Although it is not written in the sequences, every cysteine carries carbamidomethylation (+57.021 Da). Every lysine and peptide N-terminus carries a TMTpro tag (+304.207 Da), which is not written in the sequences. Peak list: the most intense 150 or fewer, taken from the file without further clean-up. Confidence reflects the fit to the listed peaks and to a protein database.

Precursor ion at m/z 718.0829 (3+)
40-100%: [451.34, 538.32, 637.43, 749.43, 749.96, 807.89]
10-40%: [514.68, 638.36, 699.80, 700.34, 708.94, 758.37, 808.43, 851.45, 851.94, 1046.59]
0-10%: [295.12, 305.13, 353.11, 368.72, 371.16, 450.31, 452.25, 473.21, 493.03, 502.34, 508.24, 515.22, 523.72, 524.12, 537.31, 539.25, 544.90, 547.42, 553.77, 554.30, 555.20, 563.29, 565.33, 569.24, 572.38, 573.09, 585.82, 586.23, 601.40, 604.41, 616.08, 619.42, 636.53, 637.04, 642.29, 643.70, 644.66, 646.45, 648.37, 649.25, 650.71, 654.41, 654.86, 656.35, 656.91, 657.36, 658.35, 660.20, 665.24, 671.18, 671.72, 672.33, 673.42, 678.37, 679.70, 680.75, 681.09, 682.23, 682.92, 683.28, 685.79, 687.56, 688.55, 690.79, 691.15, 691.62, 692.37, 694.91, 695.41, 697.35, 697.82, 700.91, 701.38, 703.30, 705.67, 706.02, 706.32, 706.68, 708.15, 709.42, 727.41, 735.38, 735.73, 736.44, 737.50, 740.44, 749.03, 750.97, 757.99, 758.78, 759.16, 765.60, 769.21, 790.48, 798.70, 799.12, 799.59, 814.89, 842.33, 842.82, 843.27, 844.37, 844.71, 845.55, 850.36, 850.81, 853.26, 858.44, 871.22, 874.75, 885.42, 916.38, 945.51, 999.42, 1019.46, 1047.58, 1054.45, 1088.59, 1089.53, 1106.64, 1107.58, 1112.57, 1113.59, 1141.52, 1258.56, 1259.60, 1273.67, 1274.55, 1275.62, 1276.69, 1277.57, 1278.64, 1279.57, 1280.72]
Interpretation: EITPVTTPDGTVVSK
Estimated probability: 99%
Chemical formula: C83[13C]14H164N18[15N]4O31
Calculated monoisotopic mass: 2151.2284 Da
Precursor error: -0.7 ppm
Intensity explained: 56%
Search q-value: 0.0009
From protein: 3-ketoacyl-CoA thiolase, Acetyl-CoA acetyltransferase (KY5_3277, A0A291Q9Z2)
Position in protein: 213-227
Peak assignments: y1 (451.34) | y1 M+1 (452.25) | b7-H2O 2+ (514.68) | y2 (538.32) | y2 M+1 (539.25) | b2 (547.42) | y8 2+ (553.77) | y9 2+ (604.41) | y3 (637.43) | y3 M+1 (638.36) | b3 (648.37) | b3 M+1 (649.25) | y10 2+ (654.86) | b11-H2O 2+ (699.80) | b11 2+ (708.94) | y4 (736.44) | y4 M+1 (737.50) | b12-H2O 2+ (749.43) | b12 2+ (758.37) | b13 2+ (807.89) | b5 (844.37) | b14 2+ (851.45) | b6 (945.51) | b7 (1046.59) | b7 M+1 (1047.58) | y8-H2O (1088.59) | y8-H2O M+1 (1089.53) | y8 (1106.64) | y8 M+1 (1107.58)

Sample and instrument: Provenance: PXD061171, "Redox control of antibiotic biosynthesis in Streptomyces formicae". The sample comes from Streptomyces formicae. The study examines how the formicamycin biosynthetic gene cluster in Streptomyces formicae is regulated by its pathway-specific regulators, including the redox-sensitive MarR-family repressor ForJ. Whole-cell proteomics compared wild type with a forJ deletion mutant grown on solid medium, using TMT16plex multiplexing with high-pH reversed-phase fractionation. The sample: material: whole-cell biomass; medium: SFM agar; time: 5 days growth. Proteolytic enzyme: trypsin. The measurements used Orbitrap Eclipse as the mass spectrometer and CID for fragmentation. Low-resolution MS/MS; allow 0.5 m/z on fragment masses.